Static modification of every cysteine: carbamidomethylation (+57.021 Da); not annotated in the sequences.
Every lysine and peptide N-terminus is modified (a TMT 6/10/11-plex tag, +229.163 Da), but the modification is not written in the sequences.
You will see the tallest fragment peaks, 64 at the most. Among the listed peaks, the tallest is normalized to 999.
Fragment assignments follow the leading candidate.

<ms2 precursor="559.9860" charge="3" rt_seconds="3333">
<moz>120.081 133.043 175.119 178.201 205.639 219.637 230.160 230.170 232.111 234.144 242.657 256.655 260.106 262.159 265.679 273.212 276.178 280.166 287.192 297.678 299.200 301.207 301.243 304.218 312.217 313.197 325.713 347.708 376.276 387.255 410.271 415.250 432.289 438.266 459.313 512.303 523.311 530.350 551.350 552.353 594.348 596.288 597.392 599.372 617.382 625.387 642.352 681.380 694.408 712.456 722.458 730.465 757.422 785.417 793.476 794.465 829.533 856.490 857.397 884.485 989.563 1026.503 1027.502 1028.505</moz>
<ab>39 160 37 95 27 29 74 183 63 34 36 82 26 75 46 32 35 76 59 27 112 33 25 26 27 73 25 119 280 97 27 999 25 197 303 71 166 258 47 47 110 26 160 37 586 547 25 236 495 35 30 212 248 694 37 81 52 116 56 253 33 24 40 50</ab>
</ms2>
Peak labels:
y1 +K: 376.276
y2 +M[Oxidation]: 523.311
y2++: 262.159
y3 +A: 594.348
y3++: 297.678
y4 +S: 681.380
y5 +L: 794.465
b1 +G: 287.192
b2 +Q: 415.250
b3 +P: 512.303
b4 +L: 625.387
b5 +C: 785.417
b6 +V: 884.485
y2-CH4SO: 459.313
y2-CH4SO++: 230.160
y3-CH4SO: 530.350
y3-CH4SO++: 265.679
y4-CH4SO: 617.382
y5-CH4SO: 730.465
y6-CH4SO: 829.533
y6-H2O++: 438.266
y7-CH4SO: 989.563
a2: 387.255
a4: 597.392
a5: 757.422
a6: 856.490
int. CV-CO: 232.111
int. CV: 260.106
imm C(cam): 133.043
whole tag: 230.170
Leading candidate: GQPLCVLSAM[Oxidation]K (prob. 99%)
Modified residues: oxidation on M10; Molecular formula: C67[13C]8H130N16[15N]2O20S2; Calculated mass: 1676.9359 Da; Precursor error: +0.1 ppm; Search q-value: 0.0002; Precursor neutral mass: 1676.936 Da; Order taken from the database: none

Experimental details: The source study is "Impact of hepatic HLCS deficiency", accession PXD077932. The sample was prepared from Mus musculus. Recorded for this sample: run type: fraction series; material: liver; genotype: Hlcs floxed; time: 24 h fasted; tmt mix: eGFP-injected control and iCre-injected Hlcs liver knockout; fraction: 10. Cleavage enzyme: trypsin. The fragmentation method was HCD, and the measurements were made on Orbitrap Fusion Lumos.